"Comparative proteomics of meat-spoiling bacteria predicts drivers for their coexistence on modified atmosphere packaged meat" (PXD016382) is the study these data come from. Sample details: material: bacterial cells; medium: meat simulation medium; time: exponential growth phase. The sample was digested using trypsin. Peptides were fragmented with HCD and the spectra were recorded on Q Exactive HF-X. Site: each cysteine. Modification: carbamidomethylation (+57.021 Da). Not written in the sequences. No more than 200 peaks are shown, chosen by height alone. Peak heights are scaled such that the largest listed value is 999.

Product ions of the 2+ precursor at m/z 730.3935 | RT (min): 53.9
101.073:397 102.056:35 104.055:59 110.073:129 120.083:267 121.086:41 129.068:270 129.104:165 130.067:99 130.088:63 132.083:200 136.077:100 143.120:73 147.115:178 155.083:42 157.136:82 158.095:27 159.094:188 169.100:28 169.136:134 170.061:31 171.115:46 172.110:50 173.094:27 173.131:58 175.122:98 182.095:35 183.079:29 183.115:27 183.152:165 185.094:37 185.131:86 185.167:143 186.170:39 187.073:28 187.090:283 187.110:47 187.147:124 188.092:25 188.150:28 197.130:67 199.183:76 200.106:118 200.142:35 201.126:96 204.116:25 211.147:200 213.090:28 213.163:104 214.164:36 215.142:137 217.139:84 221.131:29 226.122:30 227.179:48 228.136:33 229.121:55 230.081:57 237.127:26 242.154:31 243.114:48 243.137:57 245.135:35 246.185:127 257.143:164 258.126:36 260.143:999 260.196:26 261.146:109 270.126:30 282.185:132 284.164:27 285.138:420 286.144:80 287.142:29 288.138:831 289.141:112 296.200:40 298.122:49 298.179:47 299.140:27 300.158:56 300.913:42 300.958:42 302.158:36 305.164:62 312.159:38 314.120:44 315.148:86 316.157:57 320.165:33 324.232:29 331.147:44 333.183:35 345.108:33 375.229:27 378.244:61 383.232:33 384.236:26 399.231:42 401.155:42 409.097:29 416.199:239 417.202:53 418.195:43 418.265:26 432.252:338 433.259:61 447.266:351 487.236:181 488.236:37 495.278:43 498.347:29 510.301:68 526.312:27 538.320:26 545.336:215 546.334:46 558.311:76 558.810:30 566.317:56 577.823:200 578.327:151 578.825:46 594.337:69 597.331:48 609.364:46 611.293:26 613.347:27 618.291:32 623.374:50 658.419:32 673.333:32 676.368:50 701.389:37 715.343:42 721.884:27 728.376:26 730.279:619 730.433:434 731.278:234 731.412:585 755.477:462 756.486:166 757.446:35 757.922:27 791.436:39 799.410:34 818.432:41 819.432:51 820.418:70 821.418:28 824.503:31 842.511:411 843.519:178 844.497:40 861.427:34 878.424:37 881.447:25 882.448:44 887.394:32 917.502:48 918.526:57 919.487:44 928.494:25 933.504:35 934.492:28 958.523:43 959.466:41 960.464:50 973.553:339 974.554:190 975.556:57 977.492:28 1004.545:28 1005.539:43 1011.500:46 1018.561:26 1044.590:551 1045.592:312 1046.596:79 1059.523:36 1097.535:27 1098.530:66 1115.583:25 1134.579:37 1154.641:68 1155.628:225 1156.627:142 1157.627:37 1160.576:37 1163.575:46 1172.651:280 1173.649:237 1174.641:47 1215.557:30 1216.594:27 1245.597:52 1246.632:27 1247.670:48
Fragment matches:
a2: 260.14
b2: 288.14
y10: 1044.59
y7: 755.48
y8: 842.51
Q immonium: 101.07
y9: 973.55
y4: 432.25
y10 M+1: 1045.59
y11: 1172.65
b3: 416.20
y11 M+1: 1173.65
y11-NH3: 1155.63
y5: 545.34
int. PI: 211.15
y11-H2O^2+: 577.82
y9 M+1: 974.55
W immonium: 159.09
b4: 487.24
y8 M+1: 843.52
y1: 147.12
y7 M+1: 756.49
int. PI-CO: 183.15
y1-H2O: 129.10
y11-H2O^2+ M+1: 578.33
y11-NH3 M+1: 1156.63
y2: 246.19
int. QA: 200.11
b2 M+1: 289.14
a2 M+1: 261.15
int. EV-CO: 201.13
int. WQ: 315.15
int. GEV: 286.14
y10 M+2: 1046.60
int. II-CO: 199.18
int. IG-CO: 143.12
y11-H2O: 1154.64
int. PIIGE: 510.30
y1-NH3: 130.09
y7^2+: 378.24
y4 M+1: 433.26
M immonium: 104.06
y9 M+2: 975.56
int. IGE: 300.16
int. EV: 229.12
b3 M+1: 417.20
int. QA-CO: 172.11
int. II: 227.18
int. SPI: 298.18
int. IG: 171.12
y11-H2O^2+ M+2: 578.83
int. QAM: 331.15
int. IGEV: 399.23
y11-NH3 M+2: 1157.63
int. SP: 185.09
b4 M+1: 488.24
E immonium: 102.06
y6: 658.42
y8-H2O: 824.50
b2-H2O: 270.13
int. PII: 324.23
int. GE: 187.07
y3: 375.23
precursor-NH3^2+: 721.88
Hits:
- TWQAMSPIIGEVK (confident, 99%)
Error: +12.6 ppm | Explained intensity: 52% | Bonds covered: 11 of 12 | From protein: MBL fold metallo-hydrolase (RAK27_14340, A0AAW9K7U0)